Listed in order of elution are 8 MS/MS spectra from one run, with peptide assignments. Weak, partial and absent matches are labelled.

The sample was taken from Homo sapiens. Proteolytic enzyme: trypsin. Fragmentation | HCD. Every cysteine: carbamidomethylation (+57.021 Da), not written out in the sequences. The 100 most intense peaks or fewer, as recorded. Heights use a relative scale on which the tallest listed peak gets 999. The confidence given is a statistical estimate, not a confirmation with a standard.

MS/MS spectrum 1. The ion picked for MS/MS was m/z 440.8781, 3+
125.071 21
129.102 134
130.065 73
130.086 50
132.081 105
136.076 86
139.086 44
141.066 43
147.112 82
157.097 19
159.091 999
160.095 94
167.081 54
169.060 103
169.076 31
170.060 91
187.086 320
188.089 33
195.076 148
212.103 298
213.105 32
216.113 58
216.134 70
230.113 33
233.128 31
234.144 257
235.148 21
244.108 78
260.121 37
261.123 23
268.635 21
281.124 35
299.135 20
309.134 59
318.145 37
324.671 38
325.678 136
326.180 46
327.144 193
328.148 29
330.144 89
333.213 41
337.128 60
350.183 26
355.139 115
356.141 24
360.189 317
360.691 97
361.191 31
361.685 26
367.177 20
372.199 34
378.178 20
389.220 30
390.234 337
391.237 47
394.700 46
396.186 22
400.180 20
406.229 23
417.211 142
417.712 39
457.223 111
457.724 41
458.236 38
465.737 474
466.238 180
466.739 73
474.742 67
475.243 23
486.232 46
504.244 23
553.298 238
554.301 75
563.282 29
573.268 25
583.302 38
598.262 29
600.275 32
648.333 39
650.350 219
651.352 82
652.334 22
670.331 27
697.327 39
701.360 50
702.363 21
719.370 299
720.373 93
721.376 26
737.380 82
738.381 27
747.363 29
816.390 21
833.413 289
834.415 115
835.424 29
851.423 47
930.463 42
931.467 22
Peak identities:
  159.09 immonium W
  465.74 y9-H2O²⁺
  390.23 y4
  360.19 y7-H2O²⁺
  719.37 y7-H2O
  212.10 int. PN
  833.41 y8-H2O
  234.14 y2
  553.30 y5
  650.35 y6
  466.24 y9-H2O²⁺ iso1
  417.21 y8-H2O²⁺
  325.68 y6²⁺
  129.10 y1-H2O
  834.42 y8-H2O iso1
  355.14 b3-H2O
  169.06 b2-H2O
  360.69 y7-H2O²⁺ iso1
  160.10 immonium W iso1
  720.37 y7-H2O iso1
  136.08 immonium Y
  737.38 y7
  147.11 y1
  651.35 y6 iso1
  244.11 int. GW
  554.30 y5 iso1
  466.74 y9-H2O²⁺ iso2
  216.13 y2-H2O
  474.74 y9²⁺
  216.11 int. GW-CO
  130.09 y1-NH3
  851.42 y8
  391.24 y4 iso1
  326.18 y6²⁺ iso1
  930.46 y9-H2O
  333.21 y3
  417.71 y8-H2O²⁺ iso1
  318.15 int. PYG
  281.12 int. PNS-H2O
  213.11 int. PN iso1
  233.13 int. PY-CO
  361.19 y7-H2O²⁺ iso2
  835.42 y8-H2O iso2
  738.38 y7 iso1
  721.38 y7-H2O iso2
  356.14 b3-H2O iso1
  475.24 y9²⁺ iso1
  504.24 int. PYGVS
  261.12 int. PY
  396.19 int. PNSP
  931.47 y9-H2O iso1
  235.15 y2 iso1
  299.14 int. PNS
  157.10 int. GV
Best hit: EGWPNSPYGVSK
Certainty: 99%
Other possibilities: n/a

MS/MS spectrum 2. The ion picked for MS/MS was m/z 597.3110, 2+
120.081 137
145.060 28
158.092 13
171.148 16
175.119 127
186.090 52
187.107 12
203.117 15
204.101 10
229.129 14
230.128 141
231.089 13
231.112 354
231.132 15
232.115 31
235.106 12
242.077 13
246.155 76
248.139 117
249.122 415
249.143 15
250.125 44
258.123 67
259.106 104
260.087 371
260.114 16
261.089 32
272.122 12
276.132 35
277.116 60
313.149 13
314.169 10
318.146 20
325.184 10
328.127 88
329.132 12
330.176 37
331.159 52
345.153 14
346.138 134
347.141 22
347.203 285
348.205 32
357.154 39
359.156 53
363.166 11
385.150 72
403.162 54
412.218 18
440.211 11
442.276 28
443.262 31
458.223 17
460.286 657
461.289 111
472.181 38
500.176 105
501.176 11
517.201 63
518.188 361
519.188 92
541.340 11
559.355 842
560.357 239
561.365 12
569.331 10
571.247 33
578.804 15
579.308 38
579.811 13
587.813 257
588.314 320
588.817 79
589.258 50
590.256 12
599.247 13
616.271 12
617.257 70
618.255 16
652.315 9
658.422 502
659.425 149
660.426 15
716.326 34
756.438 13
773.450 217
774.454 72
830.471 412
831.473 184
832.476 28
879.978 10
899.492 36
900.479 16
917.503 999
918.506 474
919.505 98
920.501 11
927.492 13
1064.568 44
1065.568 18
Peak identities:
  917.50 y9
  559.36 y5
  460.29 y4
  658.42 y6
  918.51 y9 iso1
  830.47 y8
  260.09 int. SGD
  518.19 b5-NH3
  588.31 parent-H2O²⁺ iso1
  347.20 y3
  587.81 parent-H2O²⁺
  560.36 y5 iso1
  773.45 y7
  831.47 y8 iso1
  659.43 y6 iso1
  120.08 immonium F
  346.14 b3-NH3
  175.12 y1
  248.14 a2
  461.29 y4 iso1
  259.11 b2-NH3
  919.51 y9 iso2
  519.19 b5-NH3 iso1
  588.82 parent-H2O²⁺ iso2
  246.16 y2
  774.45 y7 iso1
  617.26 b6-NH3
  258.12 b2-H2O
  517.20 b5-H2O
  403.16 b4-NH3
  359.16 int. SGDV
  1064.57 y10
  330.18 y3-NH3
  899.49 y9-H2O
  276.13 b2
  716.33 b7-NH3
  348.21 y3 iso1
  261.09 int. SGD iso1
  443.26 y4-NH3
  145.06 int. SG
  832.48 y8 iso2
  442.28 y4-H2O
  347.14 b3-NH3 iso1
  1065.57 y10 iso1
  618.26 b6-NH3 iso1
  900.48 y9-NH3
  249.14 a2 iso1
  660.43 y6 iso2
  229.13 y2-NH3
  345.15 b3-H2O
  242.08 int. SGD-H2O
  158.09 y1-NH3
  616.27 b6-H2O
  272.12 int. GDV
  561.37 y5 iso2
  235.11 int. FS
  920.50 y9 iso3
  541.34 y5-H2O
  363.17 b3
  314.17 int. DVV
Best hit: QFSGDVVLTAR with an M+1 precursor
Certainty: 80%
Other possibilities: Q(deam)FSGDVVLTAR [10%]

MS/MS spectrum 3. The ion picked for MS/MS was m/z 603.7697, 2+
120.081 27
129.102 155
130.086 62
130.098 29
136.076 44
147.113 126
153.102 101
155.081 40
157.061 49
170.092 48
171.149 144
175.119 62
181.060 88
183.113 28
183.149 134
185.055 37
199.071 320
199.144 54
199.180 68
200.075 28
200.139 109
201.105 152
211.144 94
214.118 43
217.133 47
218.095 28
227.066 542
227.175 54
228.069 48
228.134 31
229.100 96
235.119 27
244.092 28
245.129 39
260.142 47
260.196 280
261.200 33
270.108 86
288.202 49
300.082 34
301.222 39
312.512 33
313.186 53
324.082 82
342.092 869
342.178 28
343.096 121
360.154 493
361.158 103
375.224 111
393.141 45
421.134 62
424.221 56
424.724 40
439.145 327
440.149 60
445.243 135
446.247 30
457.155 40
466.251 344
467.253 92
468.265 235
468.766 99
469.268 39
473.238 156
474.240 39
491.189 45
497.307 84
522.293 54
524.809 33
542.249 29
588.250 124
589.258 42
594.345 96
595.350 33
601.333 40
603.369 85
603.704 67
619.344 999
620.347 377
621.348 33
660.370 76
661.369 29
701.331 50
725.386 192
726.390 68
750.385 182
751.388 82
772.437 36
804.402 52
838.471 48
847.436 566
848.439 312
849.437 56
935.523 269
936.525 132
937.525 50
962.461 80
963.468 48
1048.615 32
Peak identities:
  619.34 y5
  342.09 b3-H2O
  847.44 y7
  227.07 b2-H2O
  360.15 int. PFD
  620.35 y5 iso1
  439.15 b4-H2O
  848.44 y7 iso1
  260.20 y2
  750.39 y6
  473.24 int. PFDI
  129.10 y1-H2O
  201.11 int. PM-CO
  147.11 y1
  588.25 int. PMPFD
  343.10 b3-H2O iso1
  375.22 y3
  361.16 int. PFD iso1
  229.10 int. PM
  751.39 y6 iso1
  962.46 y8
  130.09 y1-NH3
  440.15 b4-H2O iso1
  849.44 y7 iso2
  424.22 y7²⁺
  522.29 y4
  701.33 int. PMPFDI
  228.07 b2-H2O iso1
  963.47 y8 iso1
  217.13 int. PF-CO
  589.26 int. PMPFD iso1
  601.33 y5-H2O
  424.72 y7²⁺ iso1
  457.16 b4
  245.13 int. PF
  474.24 int. PFDI iso1
  261.20 y2 iso1
  621.35 y5 iso2
  120.08 immonium F
Best hit: (ac)-SDDPMPFDIK
Certainty: 99%
Other possibilities: n/a

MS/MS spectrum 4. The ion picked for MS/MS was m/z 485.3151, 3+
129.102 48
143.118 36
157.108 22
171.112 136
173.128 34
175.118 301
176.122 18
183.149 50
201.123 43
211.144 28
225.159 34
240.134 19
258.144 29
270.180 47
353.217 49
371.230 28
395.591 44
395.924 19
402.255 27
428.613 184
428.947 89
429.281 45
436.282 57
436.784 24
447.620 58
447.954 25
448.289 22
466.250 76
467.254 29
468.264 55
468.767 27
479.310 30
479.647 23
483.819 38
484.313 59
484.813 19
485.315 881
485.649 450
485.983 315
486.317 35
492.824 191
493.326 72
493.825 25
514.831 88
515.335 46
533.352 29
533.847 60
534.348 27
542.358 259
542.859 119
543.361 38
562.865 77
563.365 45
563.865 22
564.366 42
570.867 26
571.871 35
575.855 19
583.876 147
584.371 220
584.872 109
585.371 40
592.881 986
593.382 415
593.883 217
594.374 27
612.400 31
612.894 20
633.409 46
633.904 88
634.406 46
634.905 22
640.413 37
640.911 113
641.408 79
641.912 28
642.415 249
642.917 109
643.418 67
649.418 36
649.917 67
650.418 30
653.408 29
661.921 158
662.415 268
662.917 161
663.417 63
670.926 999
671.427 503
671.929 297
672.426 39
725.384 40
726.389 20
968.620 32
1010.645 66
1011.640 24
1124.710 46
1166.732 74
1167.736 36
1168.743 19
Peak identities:
  670.93 y12²⁺
  592.88 y10²⁺
  485.32 parent³⁺
  671.43 y12²⁺ iso1
  485.65 parent³⁺ iso1
  593.38 y10²⁺ iso1
  485.98 parent³⁺ iso2
  175.12 y1
  671.93 y12²⁺ iso2
  662.42 y12-NH3²⁺
  542.36 y9²⁺
  642.42 y11²⁺
  584.37 y10-NH3²⁺
  593.88 y10²⁺ iso2
  492.82 y8²⁺
  428.61 y11³⁺
  662.92 y12-NH3²⁺ iso1
  661.92 y12-H2O²⁺
  583.88 y10-H2O²⁺
  171.11 b2
  542.86 y9²⁺ iso1
  584.87 y10-NH3²⁺ iso1
  642.92 y11²⁺ iso1
  428.95 y11³⁺ iso1
  633.90 y11-NH3²⁺
  493.33 y8²⁺ iso1
  643.42 y11²⁺ iso2
  663.42 y12-NH3²⁺ iso2
  533.85 y9-NH3²⁺
  447.62 y12³⁺
  436.28 y7²⁺
  353.22 b4-H2O
  270.18 b3
  634.41 y11-NH3²⁺ iso1
  633.41 y11-H2O²⁺
  429.28 y11³⁺ iso2
  395.59 y10³⁺
  201.12 int. VT
  585.37 y10-NH3²⁺ iso2
  672.43 y12²⁺ iso3
  543.36 y9²⁺ iso2
  640.41 b12²⁺
  143.12 a2
  486.32 parent³⁺ iso3
  173.13 int. VT-CO
  479.31 parent-H2O³⁺
  258.14 int. GVT
  533.35 y9-H2O²⁺
  371.23 b4
  534.35 y9-NH3²⁺ iso1
  402.26 y3
  493.83 y8²⁺ iso2
  447.95 y12³⁺ iso1
  436.78 y7²⁺ iso1
  479.65 parent-H2O³⁺ iso1
  157.11 y1-H2O
  448.29 y12³⁺ iso2
  634.91 y11-NH3²⁺ iso2
  395.92 y10³⁺ iso1
  240.13 int. GVT-H2O
  176.12 y1 iso1
Best hit: LGVTVLSRILARR
Certainty: 99%
Other possibilities: n/a

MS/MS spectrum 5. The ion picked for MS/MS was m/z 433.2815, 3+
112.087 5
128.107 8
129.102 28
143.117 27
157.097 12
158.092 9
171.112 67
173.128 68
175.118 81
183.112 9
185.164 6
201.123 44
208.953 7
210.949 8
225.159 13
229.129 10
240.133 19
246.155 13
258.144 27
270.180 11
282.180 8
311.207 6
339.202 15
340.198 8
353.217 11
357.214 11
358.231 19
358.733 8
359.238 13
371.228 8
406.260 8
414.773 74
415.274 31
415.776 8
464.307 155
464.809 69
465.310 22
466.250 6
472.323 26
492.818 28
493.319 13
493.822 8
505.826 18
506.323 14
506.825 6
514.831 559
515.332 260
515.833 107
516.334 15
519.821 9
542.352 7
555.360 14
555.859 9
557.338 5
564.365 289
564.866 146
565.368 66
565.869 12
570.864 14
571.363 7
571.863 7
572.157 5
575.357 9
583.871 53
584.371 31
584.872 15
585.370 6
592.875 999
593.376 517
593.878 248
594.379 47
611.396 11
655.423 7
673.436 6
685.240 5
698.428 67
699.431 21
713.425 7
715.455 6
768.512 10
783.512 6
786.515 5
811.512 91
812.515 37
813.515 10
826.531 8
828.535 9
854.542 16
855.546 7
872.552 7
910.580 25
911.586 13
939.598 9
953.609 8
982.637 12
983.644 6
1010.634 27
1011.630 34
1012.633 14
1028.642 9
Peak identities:
  592.88 y11²⁺
  514.83 y9²⁺
  593.38 y11²⁺ iso1
  564.37 y10²⁺
  515.33 y9²⁺ iso1
  593.88 y11²⁺ iso2
  464.31 y8²⁺
  564.87 y10²⁺ iso1
  515.83 y9²⁺ iso2
  811.51 y7-NH3
  175.12 y1
  414.77 y7²⁺
  464.81 y8²⁺ iso1
  173.13 int. VT-CO
  698.43 y6-NH3
  171.11 b2
  565.37 y10²⁺ iso2
  583.87 y11-H2O²⁺
  594.38 y11²⁺ iso3
  201.12 int. VT
  812.52 y7-NH3 iso1
  1011.63 y9-NH3
  584.37 y11-H2O²⁺ iso1
  415.27 y7²⁺ iso1
  129.10 int. GV-CO
  258.14 int. GVT
  143.12 a2
  472.32 y4
  910.58 y8-NH3
  465.31 y8²⁺ iso2
  699.43 y6-NH3 iso1
  358.23 y6²⁺
  240.13 int. GVT-H2O
  505.83 y9-H2O²⁺
  516.33 y9²⁺ iso3
  584.87 y11-H2O²⁺ iso2
  1012.63 y9-NH3 iso1
  555.36 y10-H2O²⁺
  506.32 y9-H2O²⁺ iso1
  246.16 y2
  911.59 y8-NH3 iso1
  157.10 int. GV
  565.87 y10²⁺ iso3
  270.18 b3
  353.22 b4-H2O
  357.21 int. GVTV
  611.40 y5-NH3
  229.13 y2-NH3
  813.52 y7-NH3 iso2
  183.11 int. VT-H2O
  939.60 b9
  555.86 y10-H2O²⁺ iso1
  828.54 y7
  158.09 y1-NH3
  406.26 y7-NH3²⁺
  415.78 y7²⁺ iso2
  358.73 y6²⁺ iso1
  371.23 b4
  506.83 y9-H2O²⁺ iso2
  585.37 y11-H2O²⁺ iso3
  715.46 y6
  112.09 immonium R-NH3
Best hit: LGVTVLSRILAR
Certainty: 99%
Other possibilities: n/a

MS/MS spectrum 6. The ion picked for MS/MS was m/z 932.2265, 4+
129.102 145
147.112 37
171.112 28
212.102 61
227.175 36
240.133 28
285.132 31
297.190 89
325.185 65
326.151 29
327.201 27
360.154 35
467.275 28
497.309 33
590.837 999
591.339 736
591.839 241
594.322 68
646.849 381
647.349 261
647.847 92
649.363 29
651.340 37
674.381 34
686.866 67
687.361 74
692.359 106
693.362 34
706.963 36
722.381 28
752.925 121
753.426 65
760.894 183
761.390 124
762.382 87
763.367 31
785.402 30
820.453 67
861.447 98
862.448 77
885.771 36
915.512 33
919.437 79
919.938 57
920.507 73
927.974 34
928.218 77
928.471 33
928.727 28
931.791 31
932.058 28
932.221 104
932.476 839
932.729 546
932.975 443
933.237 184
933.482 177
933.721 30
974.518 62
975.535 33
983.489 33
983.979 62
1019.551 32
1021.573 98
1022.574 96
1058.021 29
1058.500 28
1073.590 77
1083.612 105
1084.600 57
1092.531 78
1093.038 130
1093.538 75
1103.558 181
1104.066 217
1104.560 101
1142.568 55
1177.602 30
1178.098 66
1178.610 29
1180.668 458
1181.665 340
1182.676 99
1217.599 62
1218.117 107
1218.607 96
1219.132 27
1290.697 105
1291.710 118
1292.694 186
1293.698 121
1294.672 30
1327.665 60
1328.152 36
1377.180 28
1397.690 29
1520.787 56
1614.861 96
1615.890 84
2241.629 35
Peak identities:
  646.85 y11²⁺
  647.35 y11²⁺ iso1
  1104.07 b21²⁺ iso1
  1292.69 y11
  760.89 y13²⁺
  1103.56 b21²⁺
  129.10 y1-H2O
  1093.04 y19²⁺ iso1
  761.39 y13²⁺ iso1
  1293.70 y11 iso1
  692.36 y6
  932.22 parent⁴⁺
  1104.56 b21²⁺ iso2
  861.45 b8
  647.85 y11²⁺ iso2
  762.38 b7
  919.44 y16²⁺
  1092.53 y19²⁺
  1073.59 b10
  928.22 parent-NH3⁴⁺ iso1
  862.45 b8 iso1
  1093.54 y19²⁺ iso2
  687.36 b13²⁺ iso1
  594.32 b11²⁺
  686.87 b13²⁺
  820.45 y7
  1178.10 y21²⁺ iso1
  1217.60 b23²⁺
  974.52 b9
  919.94 y16²⁺ iso1
  1520.79 y13
  147.11 y1
  651.34 b12²⁺
  360.15 int. PFD
  927.97 parent-NH3⁴⁺
  693.36 y6 iso1
  983.49 y17²⁺
  928.47 parent-NH3⁴⁺ iso2
  785.40 y21³⁺
  1177.60 y21²⁺
  326.15 int. PMP
  1178.61 y21²⁺ iso2
  467.28 y8²⁺
  722.38 b14²⁺
  240.13 b2-H2O
  928.73 parent-NH3⁴⁺ iso3
  327.20 int. LNV
Best hit: KEYGGLNVLVNNAAVAFKSDDPMPFDIKAEMTLK
Certainty: 99%
Other possibilities: n/a

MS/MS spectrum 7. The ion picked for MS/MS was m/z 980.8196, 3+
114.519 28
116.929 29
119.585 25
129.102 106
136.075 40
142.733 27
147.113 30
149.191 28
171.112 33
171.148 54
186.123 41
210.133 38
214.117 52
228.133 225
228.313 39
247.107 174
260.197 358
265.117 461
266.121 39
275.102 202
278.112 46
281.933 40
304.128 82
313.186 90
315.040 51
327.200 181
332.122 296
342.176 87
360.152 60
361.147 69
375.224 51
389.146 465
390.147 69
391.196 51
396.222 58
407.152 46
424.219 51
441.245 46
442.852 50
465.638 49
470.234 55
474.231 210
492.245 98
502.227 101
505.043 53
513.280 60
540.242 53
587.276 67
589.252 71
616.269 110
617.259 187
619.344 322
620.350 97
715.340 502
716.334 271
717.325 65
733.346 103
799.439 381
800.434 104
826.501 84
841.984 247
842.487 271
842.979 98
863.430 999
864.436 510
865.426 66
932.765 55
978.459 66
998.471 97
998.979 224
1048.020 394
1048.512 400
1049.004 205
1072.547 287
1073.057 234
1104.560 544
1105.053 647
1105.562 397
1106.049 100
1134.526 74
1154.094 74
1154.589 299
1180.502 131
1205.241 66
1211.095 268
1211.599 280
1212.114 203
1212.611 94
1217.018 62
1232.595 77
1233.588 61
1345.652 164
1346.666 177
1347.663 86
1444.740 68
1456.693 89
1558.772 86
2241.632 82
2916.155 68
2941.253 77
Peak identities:
  863.43 y7
  1105.05 y20²⁺ iso1
  1104.56 y20²⁺
  864.44 y7 iso1
  715.34 b7-H2O
  389.15 b4-H2O
  265.12 a2
  1105.56 y20²⁺ iso2
  1048.02 y19²⁺
  260.20 y2
  619.34 y5
  332.12 b3-H2O
  1072.55 y20-CH4SO²⁺
  1211.60 y22²⁺ iso1
  716.33 b7-NH3
  1211.10 y22²⁺
  1073.06 y20-CH4SO²⁺ iso1
  228.13 int. LN
  998.98 y18²⁺ iso1
  275.10 b2-H2O
  617.26 b6-NH3
  327.20 int. LNV
  1180.50 y10
  616.27 b6-H2O
  129.10 y1-H2O
  733.35 b7
  502.23 b5-H2O
  620.35 y5 iso1
  998.47 y18²⁺
  313.19 int. AAVA
  342.18 int. GGLN
  1154.09 y21²⁺
  390.15 b4-H2O iso1
  978.46 y8
  717.33 int. PM(ox)PFDI
  214.12 int. NV
  375.22 y3
  391.20 int. YGGL
  278.11 int. YGG
  441.25 int. LVNN
  407.15 b4
  186.12 int. NV-CO
  136.08 immonium Y
  266.12 a2 iso1
  171.11 int. GL
  147.11 y1
Best hit: EYGGLNVLVNNAAVAFKSDDPM(ox)PFDIK
Certainty: 99%
Other possibilities: n/a

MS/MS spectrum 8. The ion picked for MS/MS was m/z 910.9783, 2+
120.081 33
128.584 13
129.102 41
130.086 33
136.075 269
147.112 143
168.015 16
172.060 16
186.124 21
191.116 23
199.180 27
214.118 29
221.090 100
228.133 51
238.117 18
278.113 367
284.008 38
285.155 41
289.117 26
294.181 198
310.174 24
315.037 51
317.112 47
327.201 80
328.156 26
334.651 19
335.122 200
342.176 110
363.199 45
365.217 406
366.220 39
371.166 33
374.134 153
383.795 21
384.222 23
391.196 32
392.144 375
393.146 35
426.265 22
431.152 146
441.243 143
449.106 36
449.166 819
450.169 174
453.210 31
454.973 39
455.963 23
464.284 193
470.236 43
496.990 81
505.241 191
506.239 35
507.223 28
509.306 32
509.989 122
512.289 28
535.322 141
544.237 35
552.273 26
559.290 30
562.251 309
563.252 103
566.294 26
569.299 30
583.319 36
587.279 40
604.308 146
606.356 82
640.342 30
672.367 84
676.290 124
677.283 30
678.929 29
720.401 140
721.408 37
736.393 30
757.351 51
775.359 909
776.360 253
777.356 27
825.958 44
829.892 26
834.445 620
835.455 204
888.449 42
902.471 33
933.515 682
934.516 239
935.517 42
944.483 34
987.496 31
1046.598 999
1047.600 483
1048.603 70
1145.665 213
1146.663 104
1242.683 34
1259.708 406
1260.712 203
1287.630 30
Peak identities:
  1046.60 y10
  775.36 b7
  449.17 b4
  933.52 y9
  834.45 y8
  1047.60 y10 iso1
  365.22 y3
  1259.71 y12
  392.14 b3
  278.11 int. YGG
  562.25 b5
  136.08 immonium Y
  776.36 b7 iso1
  934.52 y9 iso1
  1145.67 y11
  835.46 y8 iso1
  1260.71 y12 iso1
  335.12 b2
  294.18 y2
  464.28 y4
  450.17 b4 iso1
  374.13 b3-H2O
  431.15 b4-H2O
  147.11 y1
  441.24 int. LVNN
  535.32 y5
  720.40 y7
  676.29 b6
  342.18 int. GGLN
  1146.66 y11 iso1
  563.25 b5 iso1
  221.09 int. YG
  606.36 y6
  327.20 int. LNV
  1048.60 y10 iso2
  757.35 b7-H2O
  228.13 int. LN
  317.11 b2-H2O
  888.45 b8
  935.52 y9 iso2
  129.10 y1-H2O
  285.16 int. GLN
  366.22 y3 iso1
  721.41 y7 iso1
  393.15 b3 iso1
  544.24 b5-H2O
  1242.68 y12-NH3
  371.17 int. NNAA
  130.09 y1-NH3
  902.47 parent-NH3²⁺
  120.08 immonium F
  391.20 int. YGGL
  214.12 int. NV
  384.22 int. GLNV
  186.12 int. NV-CO
  172.06 b1
Best hit: (ac)-EYGGLNVLVNNAAVAFK
Certainty: 99%
Other possibilities: n/a